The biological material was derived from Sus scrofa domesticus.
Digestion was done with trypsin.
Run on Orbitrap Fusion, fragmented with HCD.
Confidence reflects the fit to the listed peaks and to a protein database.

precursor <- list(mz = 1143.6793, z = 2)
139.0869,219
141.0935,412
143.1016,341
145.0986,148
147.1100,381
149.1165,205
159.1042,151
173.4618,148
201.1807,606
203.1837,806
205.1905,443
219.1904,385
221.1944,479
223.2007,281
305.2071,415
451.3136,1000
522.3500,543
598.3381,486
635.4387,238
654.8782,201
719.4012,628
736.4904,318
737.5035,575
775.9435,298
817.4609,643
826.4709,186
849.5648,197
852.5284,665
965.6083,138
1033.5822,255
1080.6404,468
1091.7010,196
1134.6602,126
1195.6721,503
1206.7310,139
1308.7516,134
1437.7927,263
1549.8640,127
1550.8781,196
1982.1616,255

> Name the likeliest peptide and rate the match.
1) [+304.2054]-K[+304.2054]DIDDLELTLAK[+304.2054]	high, 99%

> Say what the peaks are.
y1 = 451.3136, y2 = 522.3500, y3 = 635.4387, b6^2+ = 654.8782, b7^2+ = 719.4012, y4 = 736.4904, b1 = 737.5035, b8^2+ = 775.9435, b9-H2O^2+ = 817.4609, b9^2+ = 826.4709, y5 = 849.5648, b2 = 852.5284, b3 = 965.6083, b4 = 1080.6404, y7 = 1091.7010, p-H2O^2+ = 1134.6602, b5 = 1195.6721, y8 = 1206.7310, b6 = 1308.7516, b7 = 1437.7927, y11 = 1549.8640, b8 = 1550.8781

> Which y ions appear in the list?
y1, y2, y3, y4, y5, y7, y8 and y11.